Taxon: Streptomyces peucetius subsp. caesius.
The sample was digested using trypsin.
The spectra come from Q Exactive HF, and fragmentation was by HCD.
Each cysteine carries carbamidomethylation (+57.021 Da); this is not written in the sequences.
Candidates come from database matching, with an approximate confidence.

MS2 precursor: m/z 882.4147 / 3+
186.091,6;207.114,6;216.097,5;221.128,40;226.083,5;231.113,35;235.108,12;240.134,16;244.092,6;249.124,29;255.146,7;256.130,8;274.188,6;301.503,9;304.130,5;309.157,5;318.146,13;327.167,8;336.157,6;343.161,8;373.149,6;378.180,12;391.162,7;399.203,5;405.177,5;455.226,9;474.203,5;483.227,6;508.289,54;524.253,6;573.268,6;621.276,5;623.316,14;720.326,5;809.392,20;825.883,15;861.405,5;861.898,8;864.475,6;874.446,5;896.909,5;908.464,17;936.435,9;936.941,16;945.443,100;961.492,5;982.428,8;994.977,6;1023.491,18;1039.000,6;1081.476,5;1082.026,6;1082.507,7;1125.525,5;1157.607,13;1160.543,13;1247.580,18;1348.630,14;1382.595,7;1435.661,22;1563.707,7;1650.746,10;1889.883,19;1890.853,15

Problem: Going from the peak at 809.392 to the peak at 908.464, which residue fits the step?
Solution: Here the gap is 99.072, a match for valine (V) with its residue mass of 99.068.

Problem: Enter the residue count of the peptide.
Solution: Peptide length = 24 residues.

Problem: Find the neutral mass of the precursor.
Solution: The neutral mass is 2644.222 Da, from (m/z − 1.00728) × 3.

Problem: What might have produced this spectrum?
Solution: FTFSSSVPAASQSTSHDVWDAYVR
Confidence in the match: near certain, 99%
Lower-ranked matches: n/a

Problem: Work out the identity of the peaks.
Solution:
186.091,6 unassigned;207.114,6 int(FS-CO);216.097,5 int(SQ);221.128,40 a2;226.083,5 unassigned;231.113,35 b2-H2O;235.108,12 int(FS);240.134,16 int(PAA);244.092,6 unassigned;249.124,29 b2;255.146,7 unassigned;256.130,8 unassigned;274.188,6 y2;301.503,9 unassigned;304.130,5 unassigned;309.157,5 unassigned;318.146,13 int(TFS-H2O);327.167,8 int(PAAS);336.157,6 int(TFS);343.161,8 unassigned;373.149,6 int(WDA);378.180,12 b3-H2O;391.162,7 unassigned;399.203,5 unassigned;405.177,5 unassigned;455.226,9 a4;474.203,5 unassigned;483.227,6 b4;508.289,54 y4;524.253,6 unassigned;573.268,6 unassigned;621.276,5 unassigned;623.316,14 y5;720.326,5 unassigned;809.392,20 y6;825.883,15 y14 2+;861.405,5 y15 2+;861.898,8 unassigned;864.475,6 unassigned;874.446,5 unassigned;896.909,5 y16 2+;908.464,17 y7;936.435,9 y17-H2O 2+;936.941,16 y17-H2O 2+ M+1;945.443,100 y17 2+;961.492,5 unassigned;982.428,8 unassigned;994.977,6 y18 2+;1023.491,18 y8;1039.000,6 unassigned;1081.476,5 unassigned;1082.026,6 unassigned;1082.507,7 b11;1125.525,5 y21 2+;1157.607,13 unassigned;1160.543,13 y9;1247.580,18 y10;1348.630,14 y11;1382.595,7 unassigned;1435.661,22 y12;1563.707,7 y13;1650.746,10 y14;1889.883,19 y17;1890.853,15 unassigned

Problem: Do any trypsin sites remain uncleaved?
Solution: Zero missed sites.

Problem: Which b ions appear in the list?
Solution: b2, b4 and b11.

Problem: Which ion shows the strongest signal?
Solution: m/z 945.443: y17 2+, the last 17 residues (PAASQSTSHDVWDAYVR), charge 2+.

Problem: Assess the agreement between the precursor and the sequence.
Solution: Calculated m/z: 882.4137; error: +1.1 ppm.